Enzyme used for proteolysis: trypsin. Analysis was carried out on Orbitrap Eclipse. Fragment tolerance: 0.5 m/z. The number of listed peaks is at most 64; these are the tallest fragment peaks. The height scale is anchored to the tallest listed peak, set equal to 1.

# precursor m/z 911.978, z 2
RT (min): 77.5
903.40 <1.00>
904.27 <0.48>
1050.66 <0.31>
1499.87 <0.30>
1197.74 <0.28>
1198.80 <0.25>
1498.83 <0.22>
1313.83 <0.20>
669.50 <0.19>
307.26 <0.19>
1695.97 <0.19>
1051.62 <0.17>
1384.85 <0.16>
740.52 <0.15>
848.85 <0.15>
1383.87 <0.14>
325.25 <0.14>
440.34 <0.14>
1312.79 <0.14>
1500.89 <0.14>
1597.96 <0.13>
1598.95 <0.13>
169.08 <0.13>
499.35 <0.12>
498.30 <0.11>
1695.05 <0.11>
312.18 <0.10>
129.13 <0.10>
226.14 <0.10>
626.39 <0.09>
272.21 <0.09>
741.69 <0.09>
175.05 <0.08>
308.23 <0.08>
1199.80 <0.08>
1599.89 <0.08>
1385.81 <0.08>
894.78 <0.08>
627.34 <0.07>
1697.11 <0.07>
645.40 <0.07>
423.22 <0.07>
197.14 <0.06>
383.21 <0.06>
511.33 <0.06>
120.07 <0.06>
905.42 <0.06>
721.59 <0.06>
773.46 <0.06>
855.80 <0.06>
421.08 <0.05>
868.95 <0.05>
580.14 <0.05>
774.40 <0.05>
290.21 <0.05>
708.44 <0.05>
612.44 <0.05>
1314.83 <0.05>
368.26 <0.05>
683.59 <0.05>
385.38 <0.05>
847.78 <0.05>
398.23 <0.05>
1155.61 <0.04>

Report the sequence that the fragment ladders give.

Precursor (2+) at m/z 911.978: neutral mass 1821.941 Da.

From a start of water plus a proton (19.018), the y ions read from the C-terminal end:
y1 175.05: +156.03 = R
y3 385.38: +210.33 = a gap that fits L/I + P (order open)
y 499.35: +113.97 = maybe N, or G + G
y 612.44: +113.09 = L/I
y 669.50: +57.06 = G
y 740.52: +71.02 = A
y 1050.66: +310.14 = a gap that fits F + Y, or M(+15.99) + Y (order open)
y 1197.74: +147.08 = F
y 1312.79: +115.05 = D
y 1383.87: +71.08 = A
y 1498.83: +114.96 = D
y 1597.96: +99.13 = V
y 1695.05: +97.09 = P
From the last y ion to the intact peptide (MH+): 127.90 = K/Q

For the b series, read from the N-terminus and start from a proton (1.007):
b2 226.14: +225.13 = a gap that fits K/Q + P (order open)
b3 325.25: +99.11 = V
b4 440.34: +115.09 = D
b5 511.33: +70.99 = A
b6 626.39: +115.06 = D
b7 773.46: +147.07 = F

The steps fix (K/Q)PVDADF[310.14]AGL[113.97][210.33]R, where a mass stands for residues that they leave open. I and L are not distinguished.

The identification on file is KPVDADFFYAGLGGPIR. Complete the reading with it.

The gap of 310.14 is FY, calculated 310.132.
The gap of 113.97 is GG, calculated 114.043.
The gap of 210.33 is PI, calculated 210.137.
Total: 1821.941 Da calculated, 1821.941 Da from the precursor.

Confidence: high, 99%
Assignments: 120.07 [immonium F]; 175.05 [y1]; 226.14 [b2]; 307.26 [b3-H2O]; 325.25 [b3]; 368.26 [y3-NH3]; 385.38 [y3]; 423.22 [b4-NH3]; 440.34 [b4]; 499.35 [y5]; 511.33 [b5]; 612.44 [y6]; 626.39 [b6]; 669.50 [y7]; 683.59 [y13-H2O++]; 740.52 [y8]; 741.69 [y8 M+1]; 773.46 [b7]; 903.40 [precursor-H2O++]; 1050.66 [y10]; 1051.62 [y10 M+1]; 1197.74 [y11]; 1198.80 [y11 M+1]; 1312.79 [y12]; 1383.87 [y13]; 1498.83 [y14]; 1597.96 [y15]; 1598.95 [y15 M+1]; 1695.05 [y16]